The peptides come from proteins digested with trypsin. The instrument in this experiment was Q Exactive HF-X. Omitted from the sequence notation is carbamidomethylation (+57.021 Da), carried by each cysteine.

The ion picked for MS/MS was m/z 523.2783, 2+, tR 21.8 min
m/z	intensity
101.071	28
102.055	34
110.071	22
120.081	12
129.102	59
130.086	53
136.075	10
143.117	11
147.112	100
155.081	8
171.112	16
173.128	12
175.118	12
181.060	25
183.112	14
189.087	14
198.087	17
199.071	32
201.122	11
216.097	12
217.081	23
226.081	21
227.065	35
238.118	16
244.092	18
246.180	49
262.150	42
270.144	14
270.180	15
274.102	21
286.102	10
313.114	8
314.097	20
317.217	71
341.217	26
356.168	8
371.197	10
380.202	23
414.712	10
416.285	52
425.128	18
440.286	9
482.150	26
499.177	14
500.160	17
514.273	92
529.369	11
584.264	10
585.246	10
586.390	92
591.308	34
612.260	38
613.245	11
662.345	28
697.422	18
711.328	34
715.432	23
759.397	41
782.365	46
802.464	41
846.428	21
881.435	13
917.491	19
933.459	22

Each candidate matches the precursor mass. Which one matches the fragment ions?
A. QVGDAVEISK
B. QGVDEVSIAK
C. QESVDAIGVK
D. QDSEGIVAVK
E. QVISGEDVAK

Option: D; peptide: QDSEGIVAVK. Matched b and y ions per candidate: 2 for A, 2 for B, 4 for C, 10 for D and 4 for E.

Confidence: 0.99
Identified fragments:
a_1 101.071
immonium E 102.055
y_1-H2O 129.102
y_1-NH3 130.086
internal GI-CO 143.117
y_1 147.112
internal GI 171.112
internal SE-CO 189.087
internal SE-H2O 199.071
a_2 216.097
internal SE 217.081
b_2-H2O 226.081
b_2-NH3 227.065
b_2 244.092
y_2 246.180
internal GIV 270.180
internal SEG 274.102
b_3-H2O 313.114
b_3-NH3 314.097
y_3 317.217
internal GIVA 341.217
y_4 416.285
b_5-H2O 499.177
b_5-NH3 500.160
precursor-H2O^2 514.273
y_5 529.369
y_6 586.390
b_6-H2O 612.260
b_6-NH3 613.245
y_7-H2O 697.422
b_7-H2O 711.328
y_7 715.432
b_8-H2O 782.365
y_8 802.464
b_9-H2O 881.435
y_9 917.491